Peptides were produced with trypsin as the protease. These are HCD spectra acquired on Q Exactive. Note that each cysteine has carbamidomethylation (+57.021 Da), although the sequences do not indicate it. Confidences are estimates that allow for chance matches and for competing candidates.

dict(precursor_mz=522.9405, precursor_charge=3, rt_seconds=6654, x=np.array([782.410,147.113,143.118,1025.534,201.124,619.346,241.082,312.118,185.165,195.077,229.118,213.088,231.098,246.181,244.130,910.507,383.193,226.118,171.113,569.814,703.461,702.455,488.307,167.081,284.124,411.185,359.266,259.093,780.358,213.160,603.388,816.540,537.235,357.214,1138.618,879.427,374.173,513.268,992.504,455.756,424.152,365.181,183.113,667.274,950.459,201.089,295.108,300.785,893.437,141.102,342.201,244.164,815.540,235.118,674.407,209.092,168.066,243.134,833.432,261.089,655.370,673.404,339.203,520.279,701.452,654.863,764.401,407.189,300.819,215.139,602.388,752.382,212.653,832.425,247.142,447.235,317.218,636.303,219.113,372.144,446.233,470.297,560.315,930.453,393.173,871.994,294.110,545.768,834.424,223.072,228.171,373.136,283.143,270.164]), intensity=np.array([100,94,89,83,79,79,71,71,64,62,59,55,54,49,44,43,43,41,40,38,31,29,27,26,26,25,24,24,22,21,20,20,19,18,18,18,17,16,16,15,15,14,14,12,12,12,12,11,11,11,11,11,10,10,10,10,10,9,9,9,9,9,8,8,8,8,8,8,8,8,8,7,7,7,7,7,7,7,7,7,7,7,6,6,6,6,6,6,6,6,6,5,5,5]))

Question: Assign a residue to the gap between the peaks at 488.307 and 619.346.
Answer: The difference is 131.039, which corresponds to methionine (M), residue mass 131.040.

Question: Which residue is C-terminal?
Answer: K (lysine).

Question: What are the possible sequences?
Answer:
1) EEAVIDKYMELVK, 0.99

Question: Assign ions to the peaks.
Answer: 143.118 internal-AV-CO; 147.113 y1; 171.113 internal-AV; 185.165 internal-VI-CO; 201.089 internal-EA; 213.160 internal-VI; 215.139 internal-EL-CO; 228.171 y2-H2O; 231.098 a2; 241.082 b2-H2O; 243.134 internal-EL; 244.130 internal-DK; 246.181 y2; 259.093 b2; 261.089 internal-ME; 295.108 internal-YM; 312.118 b3-H2O; 357.214 internal-IDK; 359.266 y3; 374.173 internal-MEL; 383.193 y6-NH3²⁺; 407.189 internal-DKY; 411.185 b4-H2O; 424.152 internal-YME; 455.756 y7²⁺; 470.297 y4-H2O; 488.307 y4; 513.268 y8²⁺; 520.279 internal-IDKY; 537.235 internal-YMEL; 569.814 y9²⁺; 619.346 y5; 654.863 y11²⁺; 655.370 y11²⁺ isotope; 764.401 y6-H2O; 782.410 y6; 910.507 y7; 930.453 b8-H2O; 1025.534 y8; 1138.618 y9
Probably mixed in: DLIVATIAVK, charge 2, m/z 521.83; its peaks: 229.118 b2; 317.218 y3; 342.201 b3; 602.388 y6; 701.452 y7